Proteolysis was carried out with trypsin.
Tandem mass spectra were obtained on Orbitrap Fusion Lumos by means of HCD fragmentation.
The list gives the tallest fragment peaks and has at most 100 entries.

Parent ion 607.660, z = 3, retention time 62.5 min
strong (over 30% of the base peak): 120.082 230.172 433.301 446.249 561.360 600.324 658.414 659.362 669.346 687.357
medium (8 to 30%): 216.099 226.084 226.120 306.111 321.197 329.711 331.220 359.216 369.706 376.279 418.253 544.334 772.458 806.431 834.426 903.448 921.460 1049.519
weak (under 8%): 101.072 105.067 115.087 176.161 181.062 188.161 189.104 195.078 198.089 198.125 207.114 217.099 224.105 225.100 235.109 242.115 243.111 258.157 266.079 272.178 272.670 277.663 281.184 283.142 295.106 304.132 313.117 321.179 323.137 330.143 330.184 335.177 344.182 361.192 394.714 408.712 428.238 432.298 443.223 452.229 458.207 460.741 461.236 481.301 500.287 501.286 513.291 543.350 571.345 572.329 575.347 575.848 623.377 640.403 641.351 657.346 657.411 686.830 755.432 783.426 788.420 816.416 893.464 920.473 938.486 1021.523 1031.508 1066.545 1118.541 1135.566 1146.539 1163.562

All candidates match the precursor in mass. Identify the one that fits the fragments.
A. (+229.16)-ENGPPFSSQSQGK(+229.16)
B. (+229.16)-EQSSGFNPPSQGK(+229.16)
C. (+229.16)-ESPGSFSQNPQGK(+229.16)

Choice C, (+229.16)-ESPGSFSQNPQGK(+229.16). The number of matched b and y ions is 5 for A, 5 for B and 15 for C.

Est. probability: 99%
Identified fragments: {"Q immonium": 101.072, "F immonium": 120.082, "internal SQ-H2O": 198.089, "internal PQ-CO": 198.125, "internal SF-CO": 207.114, "internal SQ": 216.099, "internal SF-H2O": 217.099, "internal SPG-H2O": 224.105, "internal PQ": 226.120, "tag ion": 230.172, "internal SF": 235.109, "internal SPG": 242.115, "internal QN": 243.111, "y3-NH3(2+)": 272.670, "y3(2+)": 281.184, "internal PQG": 283.142, "y4-NH3(2+)": 321.197, "y4(2+)": 329.711, "internal SQN": 330.143, "a1": 331.220, "b1": 359.216, "y1": 376.279, "a2": 418.253, "b2-H2O": 428.238, "y2": 433.301, "b2": 446.249, "y3-H2O": 543.350, "y3-NH3": 544.334, "y3": 561.360, "a4": 572.329, "b4": 600.324, "y4-H2O": 640.403, "y4": 658.414, "a5": 659.362, "b5-H2O": 669.346, "b5": 687.357, "y5-NH3": 755.432, "y5": 772.458, "a6": 806.431, "b6-H2O": 816.416, "b6": 834.426, "a7": 893.464, "b7-H2O": 903.448, "b7": 921.460, "a8": 1021.523, "b8-H2O": 1031.508, "b8": 1049.519, "a9": 1135.566, "b9-NH3": 1146.539, "b9": 1163.562}